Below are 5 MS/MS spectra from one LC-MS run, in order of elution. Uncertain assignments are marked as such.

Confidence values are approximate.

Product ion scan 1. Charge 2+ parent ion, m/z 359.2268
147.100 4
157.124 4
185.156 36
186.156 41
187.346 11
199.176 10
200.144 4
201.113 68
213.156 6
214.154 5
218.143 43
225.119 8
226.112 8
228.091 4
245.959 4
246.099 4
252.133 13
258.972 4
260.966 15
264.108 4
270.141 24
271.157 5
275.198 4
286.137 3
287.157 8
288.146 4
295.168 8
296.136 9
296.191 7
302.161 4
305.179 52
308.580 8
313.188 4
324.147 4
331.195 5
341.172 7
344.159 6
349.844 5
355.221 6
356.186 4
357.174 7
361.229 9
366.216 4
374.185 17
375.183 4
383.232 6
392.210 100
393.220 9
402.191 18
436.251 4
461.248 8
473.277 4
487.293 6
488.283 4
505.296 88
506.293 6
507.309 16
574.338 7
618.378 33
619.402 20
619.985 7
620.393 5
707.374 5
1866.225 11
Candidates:
1. VLLSSAK (95%)
Order not fixed by the main ion series: S5-K7
Fragment matches: y4 at 392.210, y5 at 505.296, y3 at 305.179, y6 at 618.378, b2 at 213.156, y5-H2O at 487.293, y4-NH3 at 375.183

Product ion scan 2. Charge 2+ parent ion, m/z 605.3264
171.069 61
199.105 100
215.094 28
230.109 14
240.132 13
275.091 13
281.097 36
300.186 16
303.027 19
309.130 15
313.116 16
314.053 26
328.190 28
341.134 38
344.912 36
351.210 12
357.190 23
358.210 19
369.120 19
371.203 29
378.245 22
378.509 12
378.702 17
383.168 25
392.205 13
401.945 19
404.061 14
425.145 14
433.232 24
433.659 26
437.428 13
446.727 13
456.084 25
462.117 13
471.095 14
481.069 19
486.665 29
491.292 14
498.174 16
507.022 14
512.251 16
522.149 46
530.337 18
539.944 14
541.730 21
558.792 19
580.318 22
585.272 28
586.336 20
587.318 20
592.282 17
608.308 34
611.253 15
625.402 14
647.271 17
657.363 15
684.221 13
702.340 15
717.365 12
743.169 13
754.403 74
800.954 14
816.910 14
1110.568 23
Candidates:
1. VDIQPAPENVK (90%)
Order not fixed by the main ion series: D2-I3, A6-K11
Fragment matches: y7 at 754.403, b3 at 328.190, y8-NH3++ at 433.232, y10 at 1110.568, a3 at 300.186, y6 at 657.363

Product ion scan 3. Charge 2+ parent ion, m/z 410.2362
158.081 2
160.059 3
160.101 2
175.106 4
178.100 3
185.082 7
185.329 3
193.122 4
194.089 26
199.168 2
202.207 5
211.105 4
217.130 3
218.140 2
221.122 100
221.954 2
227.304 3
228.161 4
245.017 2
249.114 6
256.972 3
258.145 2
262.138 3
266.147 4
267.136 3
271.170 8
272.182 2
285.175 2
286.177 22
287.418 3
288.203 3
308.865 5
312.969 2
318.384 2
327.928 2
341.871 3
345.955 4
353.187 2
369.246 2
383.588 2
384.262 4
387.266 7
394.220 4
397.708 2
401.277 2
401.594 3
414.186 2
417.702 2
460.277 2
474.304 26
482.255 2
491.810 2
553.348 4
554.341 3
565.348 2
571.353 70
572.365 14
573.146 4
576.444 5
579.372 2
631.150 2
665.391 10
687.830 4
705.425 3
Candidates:
1. TFPSVLR (95%)
Order not fixed by the main ion series: T1-F2, L6-R7
Fragment matches: y5 at 571.353, y4 at 474.304, y5++ at 286.177, y2-NH3 at 271.170, y3 at 387.266, y5-H2O at 553.348, y2 at 288.203

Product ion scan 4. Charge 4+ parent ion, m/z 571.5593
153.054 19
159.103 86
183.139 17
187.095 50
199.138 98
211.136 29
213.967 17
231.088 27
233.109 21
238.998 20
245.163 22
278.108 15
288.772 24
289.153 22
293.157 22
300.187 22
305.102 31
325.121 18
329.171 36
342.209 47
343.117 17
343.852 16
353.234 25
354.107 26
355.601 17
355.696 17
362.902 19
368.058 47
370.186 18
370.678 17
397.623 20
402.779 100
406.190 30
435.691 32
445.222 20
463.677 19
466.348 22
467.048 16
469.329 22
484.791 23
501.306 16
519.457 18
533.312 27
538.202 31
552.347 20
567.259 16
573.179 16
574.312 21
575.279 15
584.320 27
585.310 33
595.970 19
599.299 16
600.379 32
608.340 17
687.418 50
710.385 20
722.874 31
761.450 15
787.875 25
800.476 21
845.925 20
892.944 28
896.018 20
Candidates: none found

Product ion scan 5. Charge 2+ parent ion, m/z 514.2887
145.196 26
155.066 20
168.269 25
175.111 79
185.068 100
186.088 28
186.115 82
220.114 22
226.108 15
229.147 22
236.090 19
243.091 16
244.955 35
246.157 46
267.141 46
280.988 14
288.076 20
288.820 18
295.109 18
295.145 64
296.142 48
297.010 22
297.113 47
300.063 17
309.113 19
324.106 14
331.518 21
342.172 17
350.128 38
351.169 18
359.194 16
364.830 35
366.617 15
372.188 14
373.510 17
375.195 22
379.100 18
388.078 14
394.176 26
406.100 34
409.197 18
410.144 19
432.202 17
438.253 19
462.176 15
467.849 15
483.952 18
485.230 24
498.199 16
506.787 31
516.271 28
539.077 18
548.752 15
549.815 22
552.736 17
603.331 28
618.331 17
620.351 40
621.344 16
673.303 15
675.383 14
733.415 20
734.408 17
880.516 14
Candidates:
1. FFIQFVAR (90%)
Order not fixed by the main ion series: Q4-V6, A7-R8
Fragment matches: b2 at 295.145, y2 at 246.157, y5 at 620.351, y5-NH3 at 603.331, y7 at 880.516

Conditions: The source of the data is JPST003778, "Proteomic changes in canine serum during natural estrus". The study profiles the serum proteome of female dogs across the natural estrous cycle stages (anestrus, proestrus, estrus, diestrus) to find stage-associated proteins. Serum samples from individual dogs were analysed by LC-MS/MS, some with repeat injections. Recorded for this sample: organism: Canis lupus familiaris; material: serum. Proteins were subjected to digestion with trypsin.